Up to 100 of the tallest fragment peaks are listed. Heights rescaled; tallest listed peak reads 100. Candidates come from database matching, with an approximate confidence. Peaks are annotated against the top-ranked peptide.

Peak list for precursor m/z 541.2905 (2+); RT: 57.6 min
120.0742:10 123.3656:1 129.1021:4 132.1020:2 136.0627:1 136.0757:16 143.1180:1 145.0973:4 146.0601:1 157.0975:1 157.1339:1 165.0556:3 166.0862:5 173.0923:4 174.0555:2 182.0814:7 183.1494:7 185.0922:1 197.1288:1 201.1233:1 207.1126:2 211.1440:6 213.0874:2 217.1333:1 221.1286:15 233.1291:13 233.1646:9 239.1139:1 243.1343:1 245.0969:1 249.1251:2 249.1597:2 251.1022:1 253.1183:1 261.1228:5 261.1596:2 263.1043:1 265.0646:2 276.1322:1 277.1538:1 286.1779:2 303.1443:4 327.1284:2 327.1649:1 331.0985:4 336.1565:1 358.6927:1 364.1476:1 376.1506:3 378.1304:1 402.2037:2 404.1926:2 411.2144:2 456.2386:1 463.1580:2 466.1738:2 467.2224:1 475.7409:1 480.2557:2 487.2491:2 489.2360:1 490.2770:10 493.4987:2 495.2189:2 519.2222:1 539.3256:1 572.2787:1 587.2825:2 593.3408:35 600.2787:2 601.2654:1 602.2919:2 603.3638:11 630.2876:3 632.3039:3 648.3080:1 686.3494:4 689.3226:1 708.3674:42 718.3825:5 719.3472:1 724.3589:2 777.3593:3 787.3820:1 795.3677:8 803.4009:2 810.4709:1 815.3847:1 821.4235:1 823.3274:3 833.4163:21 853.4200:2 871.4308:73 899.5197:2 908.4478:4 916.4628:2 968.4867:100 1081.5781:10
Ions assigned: 136.0757 is immonium Y, 166.0862 is y1, 183.1494 is a2, 211.1440 is b2, 233.1291 is internal-PY-CO, 253.1183 is y2, 261.1228 is internal-PY, 376.1506 is internal-PYD, 475.7409 is y8-H2O²⁺, 480.2557 is y4, 489.2360 is b4, 593.3408 is y5, 708.3674 is y6, 853.4200 is y7-H2O, 871.4308 is y7, 968.4867 is y8
Ranked matches:
- LPYDLRASF, firm, 99%
Mods: none | Molecular formula: C51H76N12O14 | Calculated mass: 1080.5604 Da | Precursor error: +5.6 ppm | Matched intensity: 56% | Backbone bonds with an ion: 7 of 8 | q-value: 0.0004 | Measured neutral mass: 1080.566 Da | Residues whose order the peaks leave open: R6-A7

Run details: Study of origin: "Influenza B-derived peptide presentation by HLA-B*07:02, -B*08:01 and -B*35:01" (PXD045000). Derived from Homo sapiens. Recorded for this sample: strain: C1R.B*35:01; material: B-lymphoblastoid cells; genotype: transfected with HLA-B*35:01; treatment: uninfected; extract: HLA class I peptides immunopurified with W6/32 antibody; fraction: pool 4. These are peptides measured without any protease digest. Data were collected on Q Exactive.